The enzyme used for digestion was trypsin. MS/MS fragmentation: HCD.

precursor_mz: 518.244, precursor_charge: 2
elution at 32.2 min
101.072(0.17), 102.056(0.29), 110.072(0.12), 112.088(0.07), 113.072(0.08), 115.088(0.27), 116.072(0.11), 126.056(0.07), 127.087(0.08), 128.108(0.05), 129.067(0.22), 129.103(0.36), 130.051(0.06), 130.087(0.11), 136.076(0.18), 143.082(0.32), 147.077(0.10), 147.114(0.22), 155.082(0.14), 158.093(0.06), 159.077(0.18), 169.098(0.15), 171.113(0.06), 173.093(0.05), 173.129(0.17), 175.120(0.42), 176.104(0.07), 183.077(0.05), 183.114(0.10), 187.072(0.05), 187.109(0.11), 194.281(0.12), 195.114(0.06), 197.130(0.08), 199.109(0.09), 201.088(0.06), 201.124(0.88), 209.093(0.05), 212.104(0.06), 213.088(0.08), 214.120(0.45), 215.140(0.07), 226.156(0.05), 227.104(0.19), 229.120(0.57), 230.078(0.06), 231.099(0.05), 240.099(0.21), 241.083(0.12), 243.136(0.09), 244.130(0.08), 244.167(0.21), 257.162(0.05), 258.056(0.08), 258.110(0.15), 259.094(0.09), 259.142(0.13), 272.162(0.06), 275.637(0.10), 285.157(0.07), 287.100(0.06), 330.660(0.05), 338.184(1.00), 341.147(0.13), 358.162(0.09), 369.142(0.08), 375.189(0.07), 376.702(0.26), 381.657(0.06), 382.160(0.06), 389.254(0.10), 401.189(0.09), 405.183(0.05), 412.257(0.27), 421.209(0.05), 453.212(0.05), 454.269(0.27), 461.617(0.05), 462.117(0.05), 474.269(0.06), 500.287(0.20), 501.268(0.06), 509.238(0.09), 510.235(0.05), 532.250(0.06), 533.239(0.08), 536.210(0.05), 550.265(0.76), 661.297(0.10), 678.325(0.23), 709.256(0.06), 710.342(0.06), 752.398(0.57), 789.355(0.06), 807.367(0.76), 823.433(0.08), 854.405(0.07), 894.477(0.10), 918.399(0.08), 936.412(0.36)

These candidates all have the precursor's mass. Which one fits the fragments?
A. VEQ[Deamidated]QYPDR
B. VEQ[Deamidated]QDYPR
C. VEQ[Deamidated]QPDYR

The answer is VEQ[Deamidated]QPDYR, option C. The b and y ions that match come to 8 for A, 8 for B and 10 for C.

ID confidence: 99%
Fragment matches: immonium Q (101.072) | immonium E (102.056) | immonium R-NH3 (112.088) | immonium Y (136.076) | y1-NH3 (158.093) | y1 (175.120) | a2 (201.124) | b2 (229.120) | y4 2+ (275.637) | y5-H2O 2+ (330.660) | y2 (338.184) | int(QPD) (341.147) | b3 (358.162) | y3 (453.212) | precursor-H2O 2+ (509.238) | y4-H2O (532.250) | y4-NH3 (533.239) | y4 (550.265) | y5-NH3 (661.297) | y5 (678.325) | y6-H2O (789.355) | y6 (807.367) | y7-H2O (918.399) | y7 (936.412)